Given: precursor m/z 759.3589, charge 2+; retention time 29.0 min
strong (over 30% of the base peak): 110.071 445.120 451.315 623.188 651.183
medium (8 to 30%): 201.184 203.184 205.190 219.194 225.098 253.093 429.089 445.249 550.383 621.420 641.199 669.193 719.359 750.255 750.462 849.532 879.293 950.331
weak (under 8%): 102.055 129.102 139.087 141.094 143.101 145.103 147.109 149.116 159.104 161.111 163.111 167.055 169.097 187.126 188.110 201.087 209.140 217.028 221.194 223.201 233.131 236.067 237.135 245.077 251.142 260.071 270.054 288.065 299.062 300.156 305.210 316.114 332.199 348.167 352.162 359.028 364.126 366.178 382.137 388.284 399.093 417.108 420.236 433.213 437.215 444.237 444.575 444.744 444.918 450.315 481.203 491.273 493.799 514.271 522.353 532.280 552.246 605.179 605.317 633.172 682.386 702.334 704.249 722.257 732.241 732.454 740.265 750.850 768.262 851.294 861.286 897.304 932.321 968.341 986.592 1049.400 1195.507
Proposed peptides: unidentified
Neutral mass: 1516.703 Da

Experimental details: The sample material stems from Rattus rattus. Sample conditions: material: INS-1E insulinoma cells; strain: INS-1E. Cleavage enzyme: trypsin. Which instrument and fragmentation? LTQ Orbitrap Velos and HCD.